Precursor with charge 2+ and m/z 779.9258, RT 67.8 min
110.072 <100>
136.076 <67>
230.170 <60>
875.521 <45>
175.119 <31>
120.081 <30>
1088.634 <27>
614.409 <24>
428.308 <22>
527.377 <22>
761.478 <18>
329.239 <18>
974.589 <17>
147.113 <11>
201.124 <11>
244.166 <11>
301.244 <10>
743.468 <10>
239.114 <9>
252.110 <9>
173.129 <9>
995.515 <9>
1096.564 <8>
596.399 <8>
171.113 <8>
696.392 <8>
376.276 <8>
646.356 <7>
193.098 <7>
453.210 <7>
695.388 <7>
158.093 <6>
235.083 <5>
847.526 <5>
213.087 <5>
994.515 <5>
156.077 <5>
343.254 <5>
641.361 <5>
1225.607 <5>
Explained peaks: 329.239 b(1), 428.308 b(2), 527.377 b(3), 614.409 b(4), 761.478 b(5), 875.521 b(6), 974.589 b(7), 1088.634 b(8), 453.210 y(4)-H2O, 596.399 b(4)-H2O, 743.468 b(5)-H2O, 301.244 a(1), 847.526 a(6), 173.129 TV-CO internal, 201.124 TV internal, 239.114 HT internal, 252.110 NH internal, 110.072 imm(H), 120.081 imm(F), 230.170 cleaved tag
Candidate sequences:
  [+229.1629]-VVVSFNVNHTVD	0.99
Modifications: a TMT 6/10/11-plex tag on the N-terminus | Theoretical neutral mass: 1557.8354 Da | Bond coverage: 8 of 11 | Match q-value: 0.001 | Precursor neutral mass: 1557.837 Da | Peptide ends: one end was not made by the enzyme

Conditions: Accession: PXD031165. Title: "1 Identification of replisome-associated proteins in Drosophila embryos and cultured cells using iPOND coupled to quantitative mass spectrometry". This sample is of Drosophila melanogaster origin. Recorded for this sample: extract: iPOND streptavidin pull-down of EdU-labelled nascent chromatin; multiplexed conditions: EdU pulse and thymidine chase replicates. The digest was prepared with trypsin. The technique used to fragment the peptides was HCD.